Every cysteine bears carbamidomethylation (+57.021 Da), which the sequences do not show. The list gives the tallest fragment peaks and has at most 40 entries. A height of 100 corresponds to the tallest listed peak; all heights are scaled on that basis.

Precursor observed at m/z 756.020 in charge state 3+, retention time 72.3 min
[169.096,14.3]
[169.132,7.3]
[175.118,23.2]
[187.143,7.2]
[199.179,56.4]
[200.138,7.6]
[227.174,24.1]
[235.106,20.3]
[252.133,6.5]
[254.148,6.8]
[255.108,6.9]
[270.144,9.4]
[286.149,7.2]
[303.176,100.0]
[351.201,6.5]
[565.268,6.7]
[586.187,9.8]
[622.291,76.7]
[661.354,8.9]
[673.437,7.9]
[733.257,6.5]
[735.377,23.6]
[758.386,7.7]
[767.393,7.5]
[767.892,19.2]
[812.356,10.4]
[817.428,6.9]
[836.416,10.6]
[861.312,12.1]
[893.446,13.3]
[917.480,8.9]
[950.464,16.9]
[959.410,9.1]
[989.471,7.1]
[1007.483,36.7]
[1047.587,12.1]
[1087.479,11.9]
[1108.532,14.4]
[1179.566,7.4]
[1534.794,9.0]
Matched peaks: 175.118 = y1 +R, 303.176 = y2 +Q, 565.268 = y4 +FD, 622.291 = y5 +G, 735.377 = y6 +I, 836.416 = y7 +T, 893.446 = y8 +G, 950.464 = y9 +G, 1007.483 = y10 +G, 1108.532 = y11 +T, 1179.566 = y12 +A, 227.174 = b2 +LL, 812.356 = b7, 1087.479 = b9 +FQ, 286.149 = y2-NH3, 989.471 = y10-H2O, 199.179 = a2
Sequences that fit:
1. LLMDSHDFQATGGGTIGFDQR, probability 0.99
Modifications: none
Chemical formula: C97H148N28O33S
Bond coverage: 13 of 20
From protein: AsmA domain-containing protein (NITMOv2_0201, A0A0K2G6P0)
Organism: Nitrospira moscoviensis
Precursor neutral mass: 2265.038 Da
Order not fixed by the main ion series: M3-D7, F8-Q9, F18-D19

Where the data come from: Material from Nitrospira moscoviensis was analysed. Sample details: run type: fraction series; strain: M-1; genome: NZ_CP011801.1; material: cells; medium: NOB mineral salts medium with nitrite; setting: membrane bioreactor, steady state; extract: soluble protein fraction, high pH reversed-phase fractionated; fraction: high pH fraction 6. Proteolytic enzyme: trypsin. The experiment used Q Exactive as its mass spectrometer.